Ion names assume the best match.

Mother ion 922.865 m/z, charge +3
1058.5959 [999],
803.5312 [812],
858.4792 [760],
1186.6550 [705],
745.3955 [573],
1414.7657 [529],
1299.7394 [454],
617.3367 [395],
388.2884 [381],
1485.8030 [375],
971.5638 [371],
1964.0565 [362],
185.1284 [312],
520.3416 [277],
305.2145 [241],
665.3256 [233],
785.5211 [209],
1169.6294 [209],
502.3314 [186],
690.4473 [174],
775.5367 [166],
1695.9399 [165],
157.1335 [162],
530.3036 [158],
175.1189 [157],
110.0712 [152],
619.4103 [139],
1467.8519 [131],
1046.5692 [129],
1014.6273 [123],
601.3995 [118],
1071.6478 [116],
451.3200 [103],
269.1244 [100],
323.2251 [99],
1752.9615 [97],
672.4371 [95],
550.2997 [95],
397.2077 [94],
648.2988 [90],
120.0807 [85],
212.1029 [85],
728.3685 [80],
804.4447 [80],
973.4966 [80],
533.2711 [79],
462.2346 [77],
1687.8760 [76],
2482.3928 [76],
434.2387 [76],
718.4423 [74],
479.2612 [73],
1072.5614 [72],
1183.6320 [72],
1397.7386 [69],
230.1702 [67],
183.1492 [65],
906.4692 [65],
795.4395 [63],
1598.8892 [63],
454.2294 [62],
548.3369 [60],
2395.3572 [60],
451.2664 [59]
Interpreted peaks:
175.12: y1
530.30: y5
617.34: y6
745.40: y7
858.48: y8
971.56: y9
1058.60: y10
1186.66: y11
1299.74: y12
1414.77: y13
1485.80: y14
1598.89: y15
1695.94: y16
1752.96: y17
1964.06: y19
185.13: b2
803.53: b5
1014.63: b7
1071.65: b8
1467.85: b12
728.37: y7-NH3
1169.63: y11-NH3
1397.74: y13-NH3
785.52: b5-H2O
157.13: a2
775.54: a5
212.10: int. PN
269.12: int. PNG
397.21: int. PLAD
479.26: int. PNGPL
502.33: int. SK(tmtpro)-H2O
520.34: int. SK(tmtpro)
550.30: int. PNGPLA
601.40: int. VSK(tmtpro)-H2O
619.41: int. VSK(tmtpro)
690.45: int. AVSK(tmtpro)
305.21: tag ion
Putative peptide: IAVSK(tmtpro)PNGPLADLQSLLQSGAQVR (very high, 99%)
Mods: a TMTpro tag on K5 | Explained intensity: 79% | Bond coverage: 16 of 23 | Protein: 5'-3' exonuclease PLD3 (Pld3, Q5FVH2) | Species: Rattus norvegicus | Residues whose order the peaks leave open: I1-A2, V3-K5, P6-N7, G20-V23

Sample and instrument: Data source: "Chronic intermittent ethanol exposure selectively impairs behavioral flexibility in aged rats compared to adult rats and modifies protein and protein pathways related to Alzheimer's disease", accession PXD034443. organism=Rattus norvegicus. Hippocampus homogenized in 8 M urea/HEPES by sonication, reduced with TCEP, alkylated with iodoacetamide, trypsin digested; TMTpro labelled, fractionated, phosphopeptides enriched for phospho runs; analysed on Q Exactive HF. Protease: trypsin. Recorded on Q Exactive HF.